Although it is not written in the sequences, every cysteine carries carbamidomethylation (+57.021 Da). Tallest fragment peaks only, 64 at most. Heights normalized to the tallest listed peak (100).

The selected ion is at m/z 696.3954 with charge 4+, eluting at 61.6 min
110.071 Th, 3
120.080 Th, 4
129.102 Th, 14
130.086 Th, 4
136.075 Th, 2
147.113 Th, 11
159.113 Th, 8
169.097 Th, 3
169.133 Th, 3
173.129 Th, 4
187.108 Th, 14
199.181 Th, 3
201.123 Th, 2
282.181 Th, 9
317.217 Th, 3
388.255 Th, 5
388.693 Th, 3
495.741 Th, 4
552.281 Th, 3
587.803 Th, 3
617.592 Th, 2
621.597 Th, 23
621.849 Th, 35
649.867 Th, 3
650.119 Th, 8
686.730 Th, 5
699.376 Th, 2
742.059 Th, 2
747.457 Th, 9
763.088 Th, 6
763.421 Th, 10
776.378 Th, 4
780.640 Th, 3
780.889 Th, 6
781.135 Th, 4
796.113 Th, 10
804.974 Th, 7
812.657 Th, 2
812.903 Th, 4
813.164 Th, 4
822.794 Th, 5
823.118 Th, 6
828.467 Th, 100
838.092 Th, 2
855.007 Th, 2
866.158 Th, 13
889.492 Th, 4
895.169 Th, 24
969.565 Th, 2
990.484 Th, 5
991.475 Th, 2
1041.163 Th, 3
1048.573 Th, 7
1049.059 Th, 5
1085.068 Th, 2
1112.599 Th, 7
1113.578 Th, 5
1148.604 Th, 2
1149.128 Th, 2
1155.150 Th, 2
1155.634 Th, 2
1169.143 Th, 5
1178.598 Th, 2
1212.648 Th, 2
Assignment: VSLPVNDRGHVDIALARPLIEEAGLK
Probability correct: 90%
Alternatives: none
Modified residues: none; Molecular formula: C123H208N36O37; Monoisotopic mass: 2781.5501 Da; Mass error: +0.9 ppm; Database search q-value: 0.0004; Observed mass: 2781.552 Da; Residues whose order the peaks leave open: N6-D7, R8-V11, I13-R17, P18-E22, G24-L25
Fragment assignments:
| m/z | ion |
|---|---|
| 147.113 | y1 |
| 317.217 | y3 |
| 159.113 | y3++ |
| 388.255 | y4 |
| 969.565 | y9 |
| 747.457 | y14++ |
| 804.974 | y15++ |
| 686.730 | y19+++ |
| 763.088 | y21+++ |
| 796.113 | y22+++ |
| 828.467 | y23+++ |
| 621.597 | y23++++ |
| 866.158 | y24+++ |
| 649.867 | y24++++ |
| 895.169 | y25+++ |
| 187.108 | b2 |
| 822.794 | b23+++ |
| 129.102 | y1-H2O |
| 130.086 | y1-NH3 |
| 169.097 | b2-H2O |
| 282.181 | b3-H2O |
| 173.129 | int SL-CO |
| 201.123 | int SL |
| 110.071 | imm(H) |
| 621.849 | y23++++ isotope |
| 650.119 | y24++++ isotope |
| 763.421 | y21+++ isotope |

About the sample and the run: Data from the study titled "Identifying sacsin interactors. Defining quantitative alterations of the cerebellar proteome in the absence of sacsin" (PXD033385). The study covers Homo sapiens and Mus musculus. Experimental condition: strain: C57BL/6; material: cerebellum; genotype: Sacs knockout; extract: whole tissue lysate (8 M urea); method: Orbitrap Exploris 480. Digestion of the proteins employed trypsin. Fragment ions were generated by HCD.